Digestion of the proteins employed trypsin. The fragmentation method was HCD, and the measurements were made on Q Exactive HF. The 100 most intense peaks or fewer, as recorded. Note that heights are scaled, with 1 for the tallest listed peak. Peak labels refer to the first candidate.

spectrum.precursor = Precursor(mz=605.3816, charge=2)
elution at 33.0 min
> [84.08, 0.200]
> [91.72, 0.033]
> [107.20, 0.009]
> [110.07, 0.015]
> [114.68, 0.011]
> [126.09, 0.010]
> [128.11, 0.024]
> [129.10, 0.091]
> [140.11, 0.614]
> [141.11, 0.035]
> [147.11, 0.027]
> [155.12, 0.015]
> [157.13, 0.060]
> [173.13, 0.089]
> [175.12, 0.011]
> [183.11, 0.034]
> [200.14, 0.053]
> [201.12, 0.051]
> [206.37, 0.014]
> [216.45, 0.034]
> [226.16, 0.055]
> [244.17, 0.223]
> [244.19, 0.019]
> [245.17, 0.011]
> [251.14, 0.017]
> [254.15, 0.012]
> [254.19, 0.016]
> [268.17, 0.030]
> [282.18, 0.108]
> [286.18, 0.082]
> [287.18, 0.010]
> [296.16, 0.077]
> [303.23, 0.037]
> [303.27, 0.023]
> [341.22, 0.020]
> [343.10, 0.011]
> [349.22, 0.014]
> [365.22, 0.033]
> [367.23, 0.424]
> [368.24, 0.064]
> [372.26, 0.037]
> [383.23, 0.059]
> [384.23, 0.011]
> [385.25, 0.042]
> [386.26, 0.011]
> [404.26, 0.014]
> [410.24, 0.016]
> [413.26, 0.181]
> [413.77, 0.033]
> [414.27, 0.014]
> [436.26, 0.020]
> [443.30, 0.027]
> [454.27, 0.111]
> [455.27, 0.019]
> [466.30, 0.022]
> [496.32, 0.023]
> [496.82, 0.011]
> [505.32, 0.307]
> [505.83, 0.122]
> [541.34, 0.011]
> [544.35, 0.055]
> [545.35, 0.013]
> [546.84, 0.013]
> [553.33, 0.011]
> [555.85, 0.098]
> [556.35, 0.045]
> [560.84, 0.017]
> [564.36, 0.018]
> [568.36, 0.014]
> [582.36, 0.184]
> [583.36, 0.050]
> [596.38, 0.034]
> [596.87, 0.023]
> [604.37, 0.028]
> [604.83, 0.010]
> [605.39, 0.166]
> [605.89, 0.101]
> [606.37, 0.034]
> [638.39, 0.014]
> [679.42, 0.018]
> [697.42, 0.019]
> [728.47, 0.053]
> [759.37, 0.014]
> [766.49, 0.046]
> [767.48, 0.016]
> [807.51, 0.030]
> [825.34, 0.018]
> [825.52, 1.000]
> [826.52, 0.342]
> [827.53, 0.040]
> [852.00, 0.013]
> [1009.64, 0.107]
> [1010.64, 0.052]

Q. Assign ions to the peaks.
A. 147.11 = y1 | 244.17 = y2 | 372.26 = y3 | 443.30 = y4 | 544.35 = y5 | 728.47 = y6 | 825.52 = y7 | 413.26 = y7²⁺ | 1009.64 = y8 | 505.32 = y8²⁺ | 555.85 = y9²⁺ | 201.12 = b2 | 385.25 = b3 | 129.10 = y1-H2O | 226.16 = y2-H2O | 807.51 = y7-H2O | 496.32 = y8-H2O²⁺ | 546.84 = y9-H2O²⁺ | 183.11 = b2-H2O | 367.23 = b3-H2O | 173.13 = a2 | 596.38 = precursor-H2O²⁺ | 200.14 = internal AK | 254.19 = internal K[Propionyl]P-CO | 268.17 = internal TK[Propionyl]-H2O | 282.18 = internal K[Propionyl]P | 286.18 = internal TK[Propionyl] | 365.22 = internal TK[Propionyl]P-H2O | 383.23 = internal TK[Propionyl]P | 454.27 = internal PK[Propionyl]TA | 466.30 = internal K[Propionyl]PK[Propionyl] | 582.36 = internal PK[Propionyl]TAK | 84.08 = imm K-NH3 | 245.17 = y2 isotope | 368.24 = b3-H2O isotope | 384.23 = internal TK[Propionyl]P isotope | 413.77 = y7²⁺ isotope | 414.27 = y7²⁺ 2nd isotope | 455.27 = internal PK[Propionyl]TA isotope | 496.82 = y8-H2O²⁺ isotope | 505.83 = y8²⁺ isotope | 545.35 = y5 isotope | 556.35 = y9²⁺ isotope | 583.36 = internal PK[Propionyl]TAK isotope | 596.87 = precursor-H2O²⁺ isotope | 826.52 = y7 isotope | 827.53 = y7 2nd isotope | 1010.64 = y8 isotope

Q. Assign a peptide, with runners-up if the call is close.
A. VTK[Propionyl]PK[Propionyl]TAKPK (90%)